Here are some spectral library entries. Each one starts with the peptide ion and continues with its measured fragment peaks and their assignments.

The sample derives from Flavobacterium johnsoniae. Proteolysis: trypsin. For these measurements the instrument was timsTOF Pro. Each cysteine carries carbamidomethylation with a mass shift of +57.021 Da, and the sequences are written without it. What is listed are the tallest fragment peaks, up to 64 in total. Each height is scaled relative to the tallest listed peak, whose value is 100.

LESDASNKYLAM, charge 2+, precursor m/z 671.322
```text
(1099.51;100) (y10)
(775.40;70)
(1008.46;63) (b9)
(1122.55;56)
(826.42;48) (y7)
(1121.55;39) (b10)
(497.24;39) (y4)
(980.46;37)
(689.38;35)
(888.48;33)
(897.45;32) (y8)
(1093.52;32)
(1105.49;32)
(1012.48;31) (y9)
(950.46;30)
(879.42;30) (y8-18)
(845.39;29) (b8)
(1192.59;29) (b11)
(677.36;28)
(990.48;28)
(766.34;27)
(243.13;27) (b2)
(560.31;26)
(516.23;26) (b5)
(892.36;24)
(495.74;23) (b9-18^2)
(590.33;22)
(792.39;21)
(1081.51;20) (y10-18)
(606.32;19)
(562.23;19)
(1725.83;18)
(1873.89;17)
(1362.58;17)
(663.33;17)
(625.34;17) (y5)
(827.41;16)
(664.99;16)
(482.21;16)
(950.39;16)
(688.38;16)
(538.77;16)
(759.34;15)
(445.19;14) (b4)
(526.76;14)
(1079.50;13)
(303.21;13)
(573.79;13)
(1104.47;13)
(989.54;12)
(690.30;12)
(564.28;11)
(215.10;11)
(1021.42;11)
(661.31;11)
(603.27;10) (b6)
(471.21;10)
(542.27;10)
(493.25;10)
(552.74;10)
(891.38;9)
(738.34;9)
(1123.46;9)
(665.24;9)
```
ID confidence: 99%

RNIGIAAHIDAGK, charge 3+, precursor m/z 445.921
```text
(696.42;100) (b7)
(625.38;63) (b6)
(668.42;59) (a7)
(531.29;38) (b10^2)
(554.34;34) (b5)
(441.26;32) (b4)
(1335.75;29) (prec)
(526.34;24) (a5)
(670.44;22)
(640.34;21) (y6)
(784.39;21)
(503.27;20) (y5)
(597.38;19)
(390.19;19) (y4)
(417.24;18) (b8^2)
(508.25;16)
(366.17;16) (HID internal)
(437.21;16)
(1064.61;15)
(571.28;14)
(513.25;12)
(833.46;12) (b8)
(963.51;11)
(275.18;11)
(504.29;10)
(1062.59;10)
(403.75;9)
(782.41;9) (y8)
(357.21;9)
(946.55;9) (b9)
(817.42;9)
(461.28;8)
(384.19;8)
(826.37;8)
(651.40;7)
(354.86;7)
(709.30;7)
(489.27;7)
(405.23;7)
(586.31;7) (b12-18^2)
(776.26;7)
(668.31;6)
(320.68;6) (y6^2)
(403.24;6)
(699.42;6)
(408.73;6) (b8-17^2)
(243.16;6) (a2)
(413.27;6)
(460.79;6)
(680.36;6)
(369.21;6)
(391.72;6) (y8^2)
(616.34;6)
(666.41;6)
(662.29;5)
(623.87;5)
(595.83;5)
(394.24;5)
(300.15;5)
(370.66;5)
(495.23;5)
(330.20;5)
(450.24;5)
(602.35;5)
```
ID confidence: 99%